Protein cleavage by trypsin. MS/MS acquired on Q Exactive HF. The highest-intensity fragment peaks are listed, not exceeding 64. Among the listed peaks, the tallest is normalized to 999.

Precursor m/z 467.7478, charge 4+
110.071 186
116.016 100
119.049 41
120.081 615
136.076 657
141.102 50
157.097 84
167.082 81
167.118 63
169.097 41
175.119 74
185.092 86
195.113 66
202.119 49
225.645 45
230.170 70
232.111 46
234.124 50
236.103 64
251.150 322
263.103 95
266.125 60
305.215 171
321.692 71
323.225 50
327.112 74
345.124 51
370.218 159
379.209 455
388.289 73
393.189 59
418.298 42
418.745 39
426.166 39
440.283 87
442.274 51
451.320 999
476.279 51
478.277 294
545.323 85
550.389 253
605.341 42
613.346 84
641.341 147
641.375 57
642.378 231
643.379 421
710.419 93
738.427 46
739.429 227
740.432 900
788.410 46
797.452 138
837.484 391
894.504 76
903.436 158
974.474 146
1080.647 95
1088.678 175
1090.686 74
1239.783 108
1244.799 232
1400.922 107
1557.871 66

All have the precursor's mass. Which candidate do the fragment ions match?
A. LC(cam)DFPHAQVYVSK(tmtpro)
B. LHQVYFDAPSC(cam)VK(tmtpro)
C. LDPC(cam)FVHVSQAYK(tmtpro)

Choice B, LHQVYFDAPSC(cam)VK(tmtpro).

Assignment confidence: very high, 99%
Fragment matches:
immonium H: 110.07
immonium F: 120.08
immonium Y: 136.08
internal-AP-CO: 141.10
internal-PS-CO: 157.10
internal-PS-H2O: 167.08
internal-AP: 169.10
internal-PS: 185.09
b(2): 251.15
internal-FD: 263.10
internal-HQ: 266.13
tag ion: 305.22
internal-PSC(cam)-H2O: 327.11
internal-PSC(cam): 345.12
b(3): 379.21
internal-YFD: 426.17
y(1): 451.32
b(4): 478.28
y(2): 550.39
a(5): 613.35
b(5): 641.34
y(3): 710.42
b(6): 788.41
y(4): 797.45
y(5): 894.50
b(7): 903.44
b(8): 974.47